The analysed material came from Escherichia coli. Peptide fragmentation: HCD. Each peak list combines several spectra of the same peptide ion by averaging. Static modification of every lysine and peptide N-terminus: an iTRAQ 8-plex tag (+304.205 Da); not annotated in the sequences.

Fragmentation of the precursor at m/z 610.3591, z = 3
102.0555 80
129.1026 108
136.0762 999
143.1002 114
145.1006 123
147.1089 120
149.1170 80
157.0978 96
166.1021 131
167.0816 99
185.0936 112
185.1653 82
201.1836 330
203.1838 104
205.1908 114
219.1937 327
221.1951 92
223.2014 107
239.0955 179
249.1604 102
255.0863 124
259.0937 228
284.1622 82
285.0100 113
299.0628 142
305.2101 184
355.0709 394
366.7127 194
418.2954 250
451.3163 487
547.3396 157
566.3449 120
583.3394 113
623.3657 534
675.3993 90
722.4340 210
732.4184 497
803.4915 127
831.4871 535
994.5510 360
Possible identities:
- IEQGVYLVGDK - firm, 99%
Modifications: only the fixed ones
Elemental formula: C69[13C]14H137N19[15N]2O24
Intensity explained: 57%
From protein: Exu regulon transcriptional regulator (exuR, P0ACL2)
Species: Escherichia coli
Residues whose order the peaks leave open: none
Labelled peaks:
- immonium E, 102.0555
- int GV-28, 129.1026
- immonium Y, 136.0762
- int GV, 157.0978
- cleaved tag, 305.2101
- b1, 418.2954
- y1, 451.3163
- b2, 547.3396
- y2, 566.3449
- y3, 623.3657
- b3, 675.3993
- y4, 722.4340
- b4, 732.4184
- a5, 803.4915
- b5, 831.4871
- b6, 994.5510